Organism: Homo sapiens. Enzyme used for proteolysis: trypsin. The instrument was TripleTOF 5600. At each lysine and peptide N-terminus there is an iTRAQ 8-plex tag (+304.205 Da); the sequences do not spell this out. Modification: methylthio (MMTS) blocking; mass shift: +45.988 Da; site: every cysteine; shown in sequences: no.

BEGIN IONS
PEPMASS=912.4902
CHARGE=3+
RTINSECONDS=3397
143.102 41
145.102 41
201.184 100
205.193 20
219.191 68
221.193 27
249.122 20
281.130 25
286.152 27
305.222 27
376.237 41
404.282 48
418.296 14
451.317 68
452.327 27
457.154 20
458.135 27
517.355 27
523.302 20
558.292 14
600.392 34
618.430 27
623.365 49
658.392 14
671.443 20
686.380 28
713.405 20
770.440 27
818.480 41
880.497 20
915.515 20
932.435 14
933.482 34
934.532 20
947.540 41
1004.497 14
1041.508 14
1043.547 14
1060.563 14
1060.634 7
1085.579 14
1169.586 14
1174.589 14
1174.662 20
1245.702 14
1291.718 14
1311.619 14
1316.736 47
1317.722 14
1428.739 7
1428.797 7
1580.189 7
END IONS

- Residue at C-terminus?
  Lysine (K)

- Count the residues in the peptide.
  Number of residues: 20.

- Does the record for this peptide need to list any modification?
  No modification to report.

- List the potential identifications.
  * VLTAEELNAAQTSVAYGCIK, confident

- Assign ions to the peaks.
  {"404.282": "b1+", "451.317": "y1+", "517.355": "b2+", "600.392": "b3-H2O+", "671.443": "b4-H2O+", "713.405": "y3+", "818.480": "b5+", "933.482": "y5+", "947.540": "b6+", "1060.634": "b7+", "1174.662": "b8+", "1245.702": "b9+", "1316.736": "b10+"}

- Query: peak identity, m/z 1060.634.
  m/z 1060.634 is assigned as b7+, that is, the first 7 residues (VLTAEEL), charge 1+.

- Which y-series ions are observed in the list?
  y1, y3 and y5.

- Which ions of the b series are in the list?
  b1, b2, b5, b6, b7, b8, b9 and b10.

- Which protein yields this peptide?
  Arginine--tRNA ligase, cytoplasmic (RARS1, P54136), residues 485 to 504.